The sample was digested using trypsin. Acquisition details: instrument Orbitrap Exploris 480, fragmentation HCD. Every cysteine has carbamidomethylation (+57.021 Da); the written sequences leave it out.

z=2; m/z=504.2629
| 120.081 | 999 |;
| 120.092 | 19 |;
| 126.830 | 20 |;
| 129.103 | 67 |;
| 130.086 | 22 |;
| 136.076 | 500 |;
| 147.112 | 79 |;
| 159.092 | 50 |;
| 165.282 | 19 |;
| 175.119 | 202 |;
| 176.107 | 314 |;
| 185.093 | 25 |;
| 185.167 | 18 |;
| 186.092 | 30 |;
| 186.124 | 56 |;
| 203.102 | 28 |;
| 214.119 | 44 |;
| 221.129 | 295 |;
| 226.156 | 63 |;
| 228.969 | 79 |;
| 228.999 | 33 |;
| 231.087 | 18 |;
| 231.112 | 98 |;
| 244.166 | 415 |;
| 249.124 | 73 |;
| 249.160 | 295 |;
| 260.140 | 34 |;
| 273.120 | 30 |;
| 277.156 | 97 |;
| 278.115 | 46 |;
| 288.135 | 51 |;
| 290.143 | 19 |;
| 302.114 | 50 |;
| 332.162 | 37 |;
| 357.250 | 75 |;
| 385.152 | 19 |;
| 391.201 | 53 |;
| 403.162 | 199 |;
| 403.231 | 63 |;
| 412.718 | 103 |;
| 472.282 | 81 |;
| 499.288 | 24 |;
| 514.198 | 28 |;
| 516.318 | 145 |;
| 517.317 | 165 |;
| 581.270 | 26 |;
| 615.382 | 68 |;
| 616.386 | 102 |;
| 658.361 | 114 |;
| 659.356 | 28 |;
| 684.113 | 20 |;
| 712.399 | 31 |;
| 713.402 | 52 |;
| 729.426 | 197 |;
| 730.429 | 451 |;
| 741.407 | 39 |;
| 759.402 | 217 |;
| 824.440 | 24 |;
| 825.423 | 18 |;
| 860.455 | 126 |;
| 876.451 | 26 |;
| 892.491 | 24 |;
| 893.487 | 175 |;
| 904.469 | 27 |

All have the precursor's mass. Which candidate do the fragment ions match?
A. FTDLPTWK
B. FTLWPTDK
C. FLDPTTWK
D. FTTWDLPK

Select D (FTTWDLPK). b and y ions that find a matching peak: 4 for A, 4 for B, 2 for C and 8 for D.

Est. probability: 99%
Annotation:
F immonium 120.081
y1-H2O 129.103
y1-NH3 130.086
y1 147.112
W immonium 159.092
a2 221.129
y2-H2O 226.156
b2-H2O 231.112
y2 244.166
b2 249.124
b3-H2O 332.162
y3 357.250
int. TWD-H2O 385.152
int. TWD 403.162
y4 472.282
y5 658.361
y6-H2O 741.407
y6 759.402
y7 860.455